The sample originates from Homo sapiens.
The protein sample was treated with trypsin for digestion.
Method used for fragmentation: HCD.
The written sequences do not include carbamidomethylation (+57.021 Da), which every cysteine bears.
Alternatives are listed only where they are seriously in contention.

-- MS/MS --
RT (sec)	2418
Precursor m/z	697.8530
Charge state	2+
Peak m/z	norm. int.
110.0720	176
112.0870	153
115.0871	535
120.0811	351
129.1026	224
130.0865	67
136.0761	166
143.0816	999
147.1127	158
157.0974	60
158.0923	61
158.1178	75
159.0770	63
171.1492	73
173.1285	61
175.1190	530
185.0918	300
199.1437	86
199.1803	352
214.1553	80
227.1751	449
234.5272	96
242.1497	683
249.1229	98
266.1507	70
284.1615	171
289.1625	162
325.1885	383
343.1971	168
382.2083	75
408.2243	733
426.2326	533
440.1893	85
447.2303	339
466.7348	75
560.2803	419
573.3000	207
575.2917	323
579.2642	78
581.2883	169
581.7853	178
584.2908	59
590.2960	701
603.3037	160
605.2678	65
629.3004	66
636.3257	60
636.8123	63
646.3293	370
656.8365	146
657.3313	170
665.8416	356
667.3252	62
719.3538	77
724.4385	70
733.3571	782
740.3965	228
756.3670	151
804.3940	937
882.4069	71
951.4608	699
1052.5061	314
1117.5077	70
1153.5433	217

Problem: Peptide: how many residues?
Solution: Length: 14 residues.

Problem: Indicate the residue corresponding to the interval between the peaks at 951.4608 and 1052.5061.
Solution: It works out to 101.0453, which fits threonine (T) (residue mass 101.0477).

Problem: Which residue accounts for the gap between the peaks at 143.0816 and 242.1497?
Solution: A gap of 99.0681 fits valine (V), residue mass 99.0684.

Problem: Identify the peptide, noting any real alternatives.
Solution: [Carbamyl]-VVTTFASAQGTGGR
Certainty: confident
Other contenders: none found

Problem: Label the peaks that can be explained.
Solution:
y1	175.1190
y3	289.1625
y5	447.2303
y6	575.2917
y7	646.3293
y8	733.3571
y9	804.3940
y10	951.4608
y11	1052.5061
b1	143.0816
b2	242.1497
b3	343.1971
y1-NH3	158.0923
y7-NH3	629.3004
b3-H2O	325.1885
b4-H2O	426.2326
b5-H2O	573.3000
a1	115.0871
a2	214.1553
internal AS	159.0770
internal TF	249.1229
imm R-NH3	112.0870
imm F	120.0811

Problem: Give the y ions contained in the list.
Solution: y1, y3, y5, y6, y7, y8, y9, y10 and y11.

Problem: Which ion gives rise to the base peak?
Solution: The peak at m/z 143.0816 is assigned to b1, which represents the first residue (V), charge 1+.